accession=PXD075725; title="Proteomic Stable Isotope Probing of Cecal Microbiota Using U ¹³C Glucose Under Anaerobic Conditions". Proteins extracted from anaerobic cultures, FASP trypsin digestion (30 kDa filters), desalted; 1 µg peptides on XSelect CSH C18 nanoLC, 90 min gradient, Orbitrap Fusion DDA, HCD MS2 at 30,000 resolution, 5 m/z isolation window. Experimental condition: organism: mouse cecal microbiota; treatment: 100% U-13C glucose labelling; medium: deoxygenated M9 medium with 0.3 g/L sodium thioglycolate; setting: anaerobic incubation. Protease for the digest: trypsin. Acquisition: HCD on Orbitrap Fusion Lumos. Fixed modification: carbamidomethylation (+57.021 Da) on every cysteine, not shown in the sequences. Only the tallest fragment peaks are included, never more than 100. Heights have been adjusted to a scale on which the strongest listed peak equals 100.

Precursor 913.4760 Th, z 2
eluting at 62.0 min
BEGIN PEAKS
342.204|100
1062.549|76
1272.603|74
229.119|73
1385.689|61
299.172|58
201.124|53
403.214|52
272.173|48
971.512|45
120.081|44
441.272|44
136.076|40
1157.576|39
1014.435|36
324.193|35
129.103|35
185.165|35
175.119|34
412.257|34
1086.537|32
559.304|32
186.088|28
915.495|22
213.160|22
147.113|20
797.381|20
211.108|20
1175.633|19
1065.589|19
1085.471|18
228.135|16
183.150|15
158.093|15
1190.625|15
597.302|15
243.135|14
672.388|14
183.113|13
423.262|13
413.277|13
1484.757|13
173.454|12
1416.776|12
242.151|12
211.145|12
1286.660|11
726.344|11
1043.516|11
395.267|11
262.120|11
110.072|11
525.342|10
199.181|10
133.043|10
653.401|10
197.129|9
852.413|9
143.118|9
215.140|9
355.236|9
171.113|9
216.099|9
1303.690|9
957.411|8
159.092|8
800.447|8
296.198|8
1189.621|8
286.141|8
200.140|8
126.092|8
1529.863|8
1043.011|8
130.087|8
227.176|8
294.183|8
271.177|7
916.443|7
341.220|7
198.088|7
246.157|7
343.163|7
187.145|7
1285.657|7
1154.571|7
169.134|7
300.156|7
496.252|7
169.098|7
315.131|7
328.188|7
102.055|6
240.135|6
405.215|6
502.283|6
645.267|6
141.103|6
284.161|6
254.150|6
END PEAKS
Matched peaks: 102.055 a1 | 143.118 int. LG-28 | 158.093 y1-17 | 171.113 int. LG | 175.119 y1 | 185.165 int. VL-28 | 201.124 a2 | 211.108 b2-18 | 213.160 int. VL | 229.119 b2 | 242.151 int. QL | 272.173 y2 | 299.172 int. QLG | 300.156 int. IDA | 324.193 b3-18 | 328.188 int. VID | 342.204 b3 | 403.214 y3 | 413.277 a4 | 423.262 b4-18 | 441.272 b4 | 502.283 y4 | 559.304 y5 | 672.388 y6 | 800.447 y7 | 971.512 y9 | 1086.537 y10 | 1154.571 b11 | 1157.576 y11 | 1272.603 y12 | 1385.689 y13 | 1484.757 y14
Putative IDs:
#1 EVLVIDADGNQLGVMPR (0.99)
PTMs: none | Molecular formula: C78H132N22O26S | Calculated mass: 1824.9404 Da | Precursor error: -1.6 ppm | Share of listed intensity explained: 52% | Cleavages seen: 14 of 16 | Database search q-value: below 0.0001 | Order taken from the database: E1-V2, G9-N10
Probably co-isolated: GSQFNQPLLEFSGSCAGCAETSYAR (3+), giving 246.157 y2 | 496.252 y4 | 597.302 y5 | 726.344 y6 | 797.381 y7 | 957.411 y8 | 1014.435 y9 | 1085.471 y10